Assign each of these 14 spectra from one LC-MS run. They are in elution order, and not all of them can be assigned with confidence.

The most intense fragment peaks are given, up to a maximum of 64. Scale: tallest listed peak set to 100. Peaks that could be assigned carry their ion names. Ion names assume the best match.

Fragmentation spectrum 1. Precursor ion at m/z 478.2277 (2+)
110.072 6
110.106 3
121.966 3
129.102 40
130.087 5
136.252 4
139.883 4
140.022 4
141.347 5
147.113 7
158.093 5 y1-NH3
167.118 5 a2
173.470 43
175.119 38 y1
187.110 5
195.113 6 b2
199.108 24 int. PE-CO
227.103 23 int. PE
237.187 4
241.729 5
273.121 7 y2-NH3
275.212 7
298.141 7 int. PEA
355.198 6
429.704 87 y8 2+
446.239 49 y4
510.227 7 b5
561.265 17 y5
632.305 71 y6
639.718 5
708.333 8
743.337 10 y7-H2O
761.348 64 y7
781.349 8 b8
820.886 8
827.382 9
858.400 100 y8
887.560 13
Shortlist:
1. PPEADGVDR, secure, 99%
PTMs: none
Explained intensity: 73%
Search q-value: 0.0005
Organism: Homo sapiens
Precursor neutral mass: 954.441 Da

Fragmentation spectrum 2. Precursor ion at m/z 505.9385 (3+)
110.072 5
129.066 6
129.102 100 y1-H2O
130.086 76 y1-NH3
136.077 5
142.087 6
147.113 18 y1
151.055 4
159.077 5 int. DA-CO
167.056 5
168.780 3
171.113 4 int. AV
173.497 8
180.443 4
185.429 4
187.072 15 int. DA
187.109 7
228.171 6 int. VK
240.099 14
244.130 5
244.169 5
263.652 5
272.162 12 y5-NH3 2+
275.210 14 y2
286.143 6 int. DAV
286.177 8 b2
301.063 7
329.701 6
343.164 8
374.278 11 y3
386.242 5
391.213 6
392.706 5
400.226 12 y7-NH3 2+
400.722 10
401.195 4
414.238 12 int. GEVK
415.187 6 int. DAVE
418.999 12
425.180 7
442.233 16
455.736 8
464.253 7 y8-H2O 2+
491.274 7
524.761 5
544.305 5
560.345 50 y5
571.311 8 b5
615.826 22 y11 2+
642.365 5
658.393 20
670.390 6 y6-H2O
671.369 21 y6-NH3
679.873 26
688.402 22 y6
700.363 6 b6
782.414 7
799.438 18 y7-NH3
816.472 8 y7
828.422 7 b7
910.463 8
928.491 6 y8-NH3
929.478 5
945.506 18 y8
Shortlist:
1. VK[+58.0055]DAVEQQGEVKK, uncertain, 60%
Precursor neutral mass: 1514.794 Da

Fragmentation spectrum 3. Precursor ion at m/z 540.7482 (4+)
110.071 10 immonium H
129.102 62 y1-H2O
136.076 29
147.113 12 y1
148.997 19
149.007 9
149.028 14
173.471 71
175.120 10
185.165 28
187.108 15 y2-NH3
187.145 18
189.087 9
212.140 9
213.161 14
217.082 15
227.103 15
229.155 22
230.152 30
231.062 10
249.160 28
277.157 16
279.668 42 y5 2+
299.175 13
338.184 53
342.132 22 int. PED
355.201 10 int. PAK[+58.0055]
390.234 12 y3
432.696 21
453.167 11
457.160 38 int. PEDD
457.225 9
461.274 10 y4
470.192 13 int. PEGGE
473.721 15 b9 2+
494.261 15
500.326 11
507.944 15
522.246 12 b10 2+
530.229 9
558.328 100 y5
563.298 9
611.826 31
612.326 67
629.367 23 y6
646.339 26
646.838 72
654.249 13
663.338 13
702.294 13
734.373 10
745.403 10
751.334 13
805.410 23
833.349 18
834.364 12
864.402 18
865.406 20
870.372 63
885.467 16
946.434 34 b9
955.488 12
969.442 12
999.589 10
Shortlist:
1. LPEHPEGGEPEDDEAPAK[+58.0055]GK, uncertain, 40%
Precursor neutral mass: 2158.964 Da

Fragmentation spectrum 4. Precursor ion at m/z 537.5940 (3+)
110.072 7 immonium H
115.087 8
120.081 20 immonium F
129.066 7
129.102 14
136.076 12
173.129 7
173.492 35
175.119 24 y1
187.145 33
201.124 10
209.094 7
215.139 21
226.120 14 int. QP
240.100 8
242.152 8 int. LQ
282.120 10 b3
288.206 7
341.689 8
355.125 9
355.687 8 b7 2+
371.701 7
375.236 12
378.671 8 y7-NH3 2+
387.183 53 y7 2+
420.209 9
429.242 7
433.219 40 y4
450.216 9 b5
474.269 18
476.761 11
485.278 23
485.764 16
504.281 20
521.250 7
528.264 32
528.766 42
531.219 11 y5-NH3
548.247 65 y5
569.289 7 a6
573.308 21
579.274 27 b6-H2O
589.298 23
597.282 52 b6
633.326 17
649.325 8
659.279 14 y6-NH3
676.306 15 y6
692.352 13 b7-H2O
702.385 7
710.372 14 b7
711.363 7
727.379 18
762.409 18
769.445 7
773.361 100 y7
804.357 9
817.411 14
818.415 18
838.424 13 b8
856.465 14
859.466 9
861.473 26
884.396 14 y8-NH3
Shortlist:
1. GHSPAFLQPQN[+0.9840]GNSR, secure, 99%
PTMs: deamidation on N11
Explained intensity: 47%
Organism: Homo sapiens
Precursor neutral mass: 1609.760 Da

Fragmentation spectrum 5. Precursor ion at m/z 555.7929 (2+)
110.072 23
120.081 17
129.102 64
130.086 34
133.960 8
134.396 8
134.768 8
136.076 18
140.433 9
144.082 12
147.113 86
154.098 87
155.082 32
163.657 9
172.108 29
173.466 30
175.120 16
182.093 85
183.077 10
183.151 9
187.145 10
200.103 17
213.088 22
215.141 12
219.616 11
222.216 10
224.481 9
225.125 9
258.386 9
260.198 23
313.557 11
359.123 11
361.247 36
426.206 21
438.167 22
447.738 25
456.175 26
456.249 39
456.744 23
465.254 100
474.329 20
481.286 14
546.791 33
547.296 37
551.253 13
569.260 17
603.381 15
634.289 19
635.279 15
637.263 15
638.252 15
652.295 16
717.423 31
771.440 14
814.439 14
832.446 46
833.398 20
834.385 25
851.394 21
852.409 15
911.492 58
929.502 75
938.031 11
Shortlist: unknown
Precursor neutral mass: 1109.571 Da

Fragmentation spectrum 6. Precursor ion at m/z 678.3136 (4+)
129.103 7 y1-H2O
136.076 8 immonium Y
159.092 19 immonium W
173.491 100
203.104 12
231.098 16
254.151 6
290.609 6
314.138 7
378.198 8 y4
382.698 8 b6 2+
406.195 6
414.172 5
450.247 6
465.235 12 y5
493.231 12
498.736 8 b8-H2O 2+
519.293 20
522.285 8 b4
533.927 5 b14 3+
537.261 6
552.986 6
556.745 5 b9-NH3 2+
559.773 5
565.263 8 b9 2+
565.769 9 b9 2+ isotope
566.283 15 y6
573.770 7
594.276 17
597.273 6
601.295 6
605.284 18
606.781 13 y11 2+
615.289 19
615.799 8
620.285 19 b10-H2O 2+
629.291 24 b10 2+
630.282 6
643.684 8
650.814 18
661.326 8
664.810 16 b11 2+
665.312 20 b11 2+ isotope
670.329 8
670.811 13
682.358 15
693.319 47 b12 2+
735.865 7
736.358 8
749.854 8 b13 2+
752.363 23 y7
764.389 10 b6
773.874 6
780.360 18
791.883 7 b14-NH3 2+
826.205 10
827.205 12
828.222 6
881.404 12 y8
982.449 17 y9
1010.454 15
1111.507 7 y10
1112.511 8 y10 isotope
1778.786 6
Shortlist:
1. RVEHNQSYS[+27.9949]QAGITETEWTSGSSK, uncertain, 45%
2. RVEHNQS[+27.9949]YSQAGITETEWTSGSSK, uncertain, 45%
The doubt is over which residue is modified.
Organism: Homo sapiens
Precursor neutral mass: 2709.225 Da

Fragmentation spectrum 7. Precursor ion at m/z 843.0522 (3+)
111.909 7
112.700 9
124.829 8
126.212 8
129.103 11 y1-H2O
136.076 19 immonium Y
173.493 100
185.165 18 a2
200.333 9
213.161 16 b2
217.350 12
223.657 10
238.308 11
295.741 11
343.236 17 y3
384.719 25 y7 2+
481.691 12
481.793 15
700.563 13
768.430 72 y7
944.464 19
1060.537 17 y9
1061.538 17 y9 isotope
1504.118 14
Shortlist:
1. IVEDEEYETTQEYEPAQEPVK at M+1, uncertain, 60%
Precursor neutral mass: 2526.135 Da (M+1 peak)

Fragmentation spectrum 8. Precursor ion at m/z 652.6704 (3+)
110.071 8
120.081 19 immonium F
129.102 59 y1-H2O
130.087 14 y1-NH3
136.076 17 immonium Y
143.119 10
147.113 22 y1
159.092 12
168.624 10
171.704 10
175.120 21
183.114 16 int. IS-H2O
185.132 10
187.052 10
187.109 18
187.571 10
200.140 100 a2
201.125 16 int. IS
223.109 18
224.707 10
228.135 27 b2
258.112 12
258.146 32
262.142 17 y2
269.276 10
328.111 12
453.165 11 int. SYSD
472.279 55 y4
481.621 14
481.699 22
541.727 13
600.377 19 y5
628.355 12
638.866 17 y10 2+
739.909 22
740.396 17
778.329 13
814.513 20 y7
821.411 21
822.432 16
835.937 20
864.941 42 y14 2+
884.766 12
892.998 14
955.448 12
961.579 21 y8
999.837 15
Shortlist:
1. NISYSDK[+58.0055]EFTIKPLDK, favoured, 70%
Precursor neutral mass: 1954.989 Da

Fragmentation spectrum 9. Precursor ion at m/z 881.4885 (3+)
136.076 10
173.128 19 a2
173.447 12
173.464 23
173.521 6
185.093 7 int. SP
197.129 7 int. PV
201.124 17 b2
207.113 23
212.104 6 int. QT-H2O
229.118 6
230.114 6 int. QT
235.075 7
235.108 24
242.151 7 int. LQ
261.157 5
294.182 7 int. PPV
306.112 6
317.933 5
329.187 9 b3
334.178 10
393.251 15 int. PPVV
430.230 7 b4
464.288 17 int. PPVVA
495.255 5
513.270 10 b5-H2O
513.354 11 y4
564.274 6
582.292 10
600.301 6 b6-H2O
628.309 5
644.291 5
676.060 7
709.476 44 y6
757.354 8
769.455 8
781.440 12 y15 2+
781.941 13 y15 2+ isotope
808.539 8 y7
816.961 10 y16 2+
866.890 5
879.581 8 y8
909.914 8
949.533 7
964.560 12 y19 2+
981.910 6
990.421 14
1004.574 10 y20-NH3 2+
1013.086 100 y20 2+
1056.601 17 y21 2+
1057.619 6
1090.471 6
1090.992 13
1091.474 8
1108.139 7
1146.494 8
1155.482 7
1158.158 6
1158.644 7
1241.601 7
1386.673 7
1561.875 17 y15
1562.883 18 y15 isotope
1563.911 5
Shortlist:
1. SLQTTSPPVVAPGNEN[+0.9840]GLAVPVPLRK, favoured, 70%
2. SLQTTSPPVVAPGN[+0.9840]ENGLAVPVPLRK, outside chance, 20%
The doubt is over which residue is modified.
Organism: Homo sapiens
Precursor neutral mass: 2641.444 Da

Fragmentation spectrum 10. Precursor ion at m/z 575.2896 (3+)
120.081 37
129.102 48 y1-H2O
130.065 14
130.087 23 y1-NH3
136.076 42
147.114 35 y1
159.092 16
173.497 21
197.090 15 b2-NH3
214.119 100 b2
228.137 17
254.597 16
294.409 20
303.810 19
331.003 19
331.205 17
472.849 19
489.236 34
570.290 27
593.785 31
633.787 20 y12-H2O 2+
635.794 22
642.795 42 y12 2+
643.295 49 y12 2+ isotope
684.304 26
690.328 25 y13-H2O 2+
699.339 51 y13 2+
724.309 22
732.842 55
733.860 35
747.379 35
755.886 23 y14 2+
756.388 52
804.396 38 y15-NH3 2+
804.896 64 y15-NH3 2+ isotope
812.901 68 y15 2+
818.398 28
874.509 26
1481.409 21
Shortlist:
1. VNIIGEVVDQGSTNLK and a calcium ion in place of two protons (+37.947 Da), position not fixed by the fragments, uncertain, 40%
Precursor neutral mass: 1722.847 Da

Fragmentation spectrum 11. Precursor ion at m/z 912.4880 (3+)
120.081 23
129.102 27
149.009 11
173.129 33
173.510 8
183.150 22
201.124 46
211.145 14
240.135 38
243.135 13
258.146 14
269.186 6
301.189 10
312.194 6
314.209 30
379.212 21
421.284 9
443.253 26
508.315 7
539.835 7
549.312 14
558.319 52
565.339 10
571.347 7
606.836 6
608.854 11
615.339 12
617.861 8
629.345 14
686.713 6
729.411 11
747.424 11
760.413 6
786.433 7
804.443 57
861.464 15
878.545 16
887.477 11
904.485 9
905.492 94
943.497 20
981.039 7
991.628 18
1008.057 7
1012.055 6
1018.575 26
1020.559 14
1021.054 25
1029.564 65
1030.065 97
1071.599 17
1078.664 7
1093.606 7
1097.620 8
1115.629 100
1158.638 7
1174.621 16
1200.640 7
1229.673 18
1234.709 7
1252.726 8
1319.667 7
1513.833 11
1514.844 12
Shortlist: unidentified
Precursor neutral mass: 2734.442 Da

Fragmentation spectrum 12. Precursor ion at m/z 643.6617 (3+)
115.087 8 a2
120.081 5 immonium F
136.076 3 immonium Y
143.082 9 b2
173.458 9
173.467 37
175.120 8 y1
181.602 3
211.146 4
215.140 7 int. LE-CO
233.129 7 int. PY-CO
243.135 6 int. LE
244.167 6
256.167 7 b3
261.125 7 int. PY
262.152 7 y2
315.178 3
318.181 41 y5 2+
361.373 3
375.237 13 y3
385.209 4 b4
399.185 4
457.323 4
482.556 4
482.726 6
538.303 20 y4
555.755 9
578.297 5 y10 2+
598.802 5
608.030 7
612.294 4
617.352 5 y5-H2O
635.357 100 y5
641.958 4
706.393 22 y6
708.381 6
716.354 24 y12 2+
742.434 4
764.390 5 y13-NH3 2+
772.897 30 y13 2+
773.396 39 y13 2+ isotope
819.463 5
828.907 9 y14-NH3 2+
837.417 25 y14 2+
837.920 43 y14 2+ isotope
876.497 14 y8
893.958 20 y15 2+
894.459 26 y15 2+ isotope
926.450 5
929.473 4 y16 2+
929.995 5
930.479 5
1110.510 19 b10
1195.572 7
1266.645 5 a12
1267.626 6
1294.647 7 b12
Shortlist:
1. AALELFEQEGLAPYLSR with a sodium ion in place of a proton (+21.982 Da); the site is not settled, probable, 90%
Organism: Escherichia coli
Precursor neutral mass: 1927.963 Da

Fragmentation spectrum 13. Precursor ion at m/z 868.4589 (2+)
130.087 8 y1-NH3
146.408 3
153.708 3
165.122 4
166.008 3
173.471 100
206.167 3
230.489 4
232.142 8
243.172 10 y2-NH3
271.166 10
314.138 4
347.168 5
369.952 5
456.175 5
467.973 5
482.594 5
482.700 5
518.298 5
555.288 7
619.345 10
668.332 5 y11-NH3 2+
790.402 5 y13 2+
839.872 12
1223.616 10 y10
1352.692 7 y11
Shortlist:
1. RNLELPRLS[+79.9663]ETSIK, outside chance, 25%
2. RNLELPRLSETS[+79.9663]IK, outside chance, 20%
3. RNLELPRLSET[+79.9663]SIK, outside chance, 10%
The doubt is over which residue is modified.
Precursor neutral mass: 1734.903 Da

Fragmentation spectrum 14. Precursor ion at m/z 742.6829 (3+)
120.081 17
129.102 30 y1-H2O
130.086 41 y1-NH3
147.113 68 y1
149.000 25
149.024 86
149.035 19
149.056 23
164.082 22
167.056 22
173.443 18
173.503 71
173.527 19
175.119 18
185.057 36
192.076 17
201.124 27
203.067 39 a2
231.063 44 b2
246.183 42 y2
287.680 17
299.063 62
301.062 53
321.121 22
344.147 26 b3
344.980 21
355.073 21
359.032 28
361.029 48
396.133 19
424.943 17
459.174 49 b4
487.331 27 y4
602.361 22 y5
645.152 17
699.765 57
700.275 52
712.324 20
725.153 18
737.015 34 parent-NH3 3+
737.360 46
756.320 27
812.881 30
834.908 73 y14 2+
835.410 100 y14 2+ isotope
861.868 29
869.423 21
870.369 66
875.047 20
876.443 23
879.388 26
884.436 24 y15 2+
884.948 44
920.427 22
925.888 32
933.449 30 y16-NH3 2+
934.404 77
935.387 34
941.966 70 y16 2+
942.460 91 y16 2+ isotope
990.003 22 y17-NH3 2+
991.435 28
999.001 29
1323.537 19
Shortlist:
1. DDLDVTELTNEDLLDQLVK + a calcium ion in place of two protons (+37.947 Da) (site open), uncertain, 40%
Precursor neutral mass: 2225.027 Da

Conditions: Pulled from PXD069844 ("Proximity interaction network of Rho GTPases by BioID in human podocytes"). The sample was prepared from Homo sapiens. Conditions of this sample: material: immortalized podocytes, streptavidin pulldown; treatment: BioID bait Rac1; genotype: wild type. Proteins were cut into peptides with trypsin. Recorded on Orbitrap Fusion.